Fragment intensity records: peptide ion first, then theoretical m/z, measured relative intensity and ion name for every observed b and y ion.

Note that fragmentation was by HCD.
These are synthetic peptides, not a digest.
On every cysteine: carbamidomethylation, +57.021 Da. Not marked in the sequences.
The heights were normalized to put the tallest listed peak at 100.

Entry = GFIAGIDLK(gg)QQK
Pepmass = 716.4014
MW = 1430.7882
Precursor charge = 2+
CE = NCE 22
mz  norm. int.  assignment
147.113  10  y1
205.097  15  b2
275.171  8  y2
318.181  58  b3
389.218  33  b4
403.230  16  y3
446.240  24  b5
522.296  10  y8++
557.814  58  y9++
559.324  24  b6
614.356  45  y10++
645.368  24  y4
674.351  13  b7
687.891  8  y11++
758.452  21  y5
787.435  8  b8
873.479  73  y6
986.563  22  y7
1029.573  21  b9
1043.584  100  y8
1114.621  66  y9
1157.631  8  b10
1227.706  5  y10
1285.690  9  b11

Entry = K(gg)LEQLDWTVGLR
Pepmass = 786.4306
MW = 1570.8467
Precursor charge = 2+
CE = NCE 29
mz  norm. int.  assignment
175.119  16  y1
345.224  30  y3
356.229  29  b2
444.293  10  y4
485.272  24  b3
545.341  20  y5
613.330  10  b4
726.414  11  b5
731.420  38  y6
841.441  11  b6
846.447  52  y7
959.531  37  y8
1027.521  4  b7
1087.589  48  y9
1216.632  100  y10
1227.637  7  b9
1329.716  21  y11
1397.742  4  b11

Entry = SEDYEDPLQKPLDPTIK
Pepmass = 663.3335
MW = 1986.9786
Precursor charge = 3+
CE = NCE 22
mz  norm. int.  assignment
217.082  39  b2
332.109  20  b3
456.282  2  y8++
458.297  16  y4
495.172  4  b4
624.215  3  b5
625.379  24  y11++
682.893  17  y12++
739.242  4  b6
747.414  27  y13++
765.852  2  b13++
783.461  6  y7
828.946  26  y14++
886.459  100  y15++
950.981  1  y16++
1077.437  1  b9

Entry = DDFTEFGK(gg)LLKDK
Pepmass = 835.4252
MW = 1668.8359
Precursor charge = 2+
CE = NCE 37
mz  norm. int.  assignment
147.113  33  y1
231.061  82  b2
262.140  100  y2
378.130  38  b3
390.235  76  y3
479.177  38  b4
503.319  72  y4
531.819  11  y8++
596.340  7  y9++
608.220  13  b5
616.403  57  y5
646.864  10  y10++
720.398  7  y11++
858.541  27  y6
915.562  98  y7
1062.631  96  y8
1191.673  42  y9
1292.721  38  y10

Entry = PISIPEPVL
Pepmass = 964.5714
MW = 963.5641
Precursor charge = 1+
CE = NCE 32
mz  norm. int.  assignment
211.144  11  b2
231.170  4  y2
298.176  37  b3
328.223  100  y3
411.260  12  b4
457.266  3  y4
508.313  4  b5
554.318  54  y5
637.356  7  b6
667.403  4  y6
833.477  2  b8

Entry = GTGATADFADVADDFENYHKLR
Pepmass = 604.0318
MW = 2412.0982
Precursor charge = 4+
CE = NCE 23
mz  norm. int.  assignment
159.076  7  b2
287.135  4  b4
388.183  4  b5
446.214  1  y10+++
459.220  2  b6
469.893  6  y11+++
480.257  2  y7++
502.916  5  y12+++
541.258  2  y13+++
553.357  1  y4
553.791  8  y8++
564.937  2  y14+++
574.247  5  b7
611.304  13  y9++
613.960  2  y15+++
668.818  56  y10++
704.336  100  y11++
709.664  8  y18+++
721.315  7  b8
733.343  1  y19+++
747.003  4  b21+++
752.350  3  y20+++
753.870  17  y12++
811.384  41  y13++
846.902  15  y14++
907.379  23  b10
920.437  5  y15++
977.950  10  y16++
1006.448  4  b11
1013.469  4  y17++

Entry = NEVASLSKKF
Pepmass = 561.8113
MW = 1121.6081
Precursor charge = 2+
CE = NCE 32
mz  norm. int.  assignment
166.086  7  y1
244.093  100  b2
294.181  17  y2
343.161  48  b3
355.216  1  y6++
390.734  3  y7++
414.198  7  b4
415.224  2  b8++
422.276  7  y3
440.269  9  y8++
504.790  5  y9++
509.308  13  y4
622.392  8  y5
709.424  29  y6
780.461  71  y7
879.530  52  y8
957.536  2  b9
1008.572  3  y9